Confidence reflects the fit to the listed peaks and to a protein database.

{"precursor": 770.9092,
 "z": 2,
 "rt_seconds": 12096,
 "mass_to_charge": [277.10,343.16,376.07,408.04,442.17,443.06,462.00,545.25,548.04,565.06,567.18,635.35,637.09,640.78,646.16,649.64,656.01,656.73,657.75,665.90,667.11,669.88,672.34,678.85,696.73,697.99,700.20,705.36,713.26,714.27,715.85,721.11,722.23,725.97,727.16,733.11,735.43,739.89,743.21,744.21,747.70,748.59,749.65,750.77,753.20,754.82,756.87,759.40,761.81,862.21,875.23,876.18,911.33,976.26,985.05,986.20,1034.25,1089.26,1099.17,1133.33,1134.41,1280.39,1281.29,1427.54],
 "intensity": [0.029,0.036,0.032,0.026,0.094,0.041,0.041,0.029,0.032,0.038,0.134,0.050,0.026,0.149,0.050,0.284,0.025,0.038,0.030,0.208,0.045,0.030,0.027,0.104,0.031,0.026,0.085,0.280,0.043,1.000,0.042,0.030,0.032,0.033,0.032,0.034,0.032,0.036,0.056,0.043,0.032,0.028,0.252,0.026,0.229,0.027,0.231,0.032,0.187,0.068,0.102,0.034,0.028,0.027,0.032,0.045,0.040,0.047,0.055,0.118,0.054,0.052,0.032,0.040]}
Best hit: (tmt)-TSFTPVGDVFEL [70%]
Neutral mass: 1539.804 Da
Assigned peaks:
761.81 → precursor-H2O++
1133.33 → b9
875.23 → y8
862.21 → b6
1134.41 → b9 13C
1280.39 → b10
1034.25 → b8
565.06 → b3
876.18 → y8 13C
1281.29 → b10 13C
976.26 → y9
408.04 → y3

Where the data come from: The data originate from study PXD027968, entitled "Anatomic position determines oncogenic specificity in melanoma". Biological source: Homo sapiens. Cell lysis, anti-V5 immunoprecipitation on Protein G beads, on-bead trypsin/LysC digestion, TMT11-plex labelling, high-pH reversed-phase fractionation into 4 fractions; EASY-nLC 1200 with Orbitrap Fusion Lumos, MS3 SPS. Recorded for this sample: strain: WM3918; material: melanoma cells; genotype: CRKL overexpression; extract: anti-V5 immunoprecipitation; multiplexed groups: V5-tagged CRKL bait (6 replicates) and untagged CRKL control (5 replicates). For digestion, trypsin was used. Instrument: Orbitrap Fusion Lumos; fragmentation: CID. Fragment m/z values are accurate only to about 0.5.